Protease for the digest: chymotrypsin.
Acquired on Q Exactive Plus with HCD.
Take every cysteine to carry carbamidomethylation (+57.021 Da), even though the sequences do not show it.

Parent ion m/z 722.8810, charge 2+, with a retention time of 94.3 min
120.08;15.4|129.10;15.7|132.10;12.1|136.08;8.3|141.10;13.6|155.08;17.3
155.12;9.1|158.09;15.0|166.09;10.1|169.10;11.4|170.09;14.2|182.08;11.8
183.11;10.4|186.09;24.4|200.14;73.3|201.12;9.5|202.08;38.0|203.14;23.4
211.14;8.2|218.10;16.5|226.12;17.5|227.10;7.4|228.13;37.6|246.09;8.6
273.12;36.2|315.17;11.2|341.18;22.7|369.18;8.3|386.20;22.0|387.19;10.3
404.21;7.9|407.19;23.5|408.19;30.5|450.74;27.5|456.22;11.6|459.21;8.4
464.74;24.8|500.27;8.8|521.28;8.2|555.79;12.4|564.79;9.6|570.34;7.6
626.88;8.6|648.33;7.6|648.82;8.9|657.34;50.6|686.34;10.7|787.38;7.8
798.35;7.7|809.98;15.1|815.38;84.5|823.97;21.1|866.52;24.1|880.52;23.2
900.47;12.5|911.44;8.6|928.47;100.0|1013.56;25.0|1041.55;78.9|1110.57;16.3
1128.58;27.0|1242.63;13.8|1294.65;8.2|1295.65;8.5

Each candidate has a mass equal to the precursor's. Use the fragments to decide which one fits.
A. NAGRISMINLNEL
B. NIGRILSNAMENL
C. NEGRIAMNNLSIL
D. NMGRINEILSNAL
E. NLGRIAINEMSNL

D, namely NMGRINEILSNAL. Matched b and y ion counts: 3 for A, 3 for B, 2 for C, 16 for D and 3 for E.

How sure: 0.99
Marked peaks: 132.10 [y1], 203.14 [y2], 404.21 [y4], 246.09 [b2], 459.21 [b4], 686.34 [b6], 815.38 [b7], 408.19 [b7++], 928.47 [b8], 464.74 [b8++], 1041.55 [b9], 521.28 [b9++], 1128.58 [b10], 564.79 [b10++], 1242.63 [b11], 657.34 [b12++], 386.20 [y4-H2O], 387.19 [y4-NH3], 500.27 [y5-NH3], 798.35 [b7-NH3], 911.44 [b8-NH3], 456.22 [b8-NH3++], 1110.57 [b10-H2O], 555.79 [b10-H2O++], 1295.65 [b12-H2O], 648.33 [b12-H2O++], 648.82 [b12-NH3++], 218.10 [a2], 787.38 [a7], 900.47 [a8], 1013.56 [a9], 158.09 [int(NA-CO)], 183.11 [int(LS-H2O)], 186.09 [int(NA)], 200.14 [int(IN-CO)], 201.12 [int(LS)], 202.08 [int(SN)], 228.13 [int(IN)], 273.12 [int(SNA)], 315.17 [int(LSN)]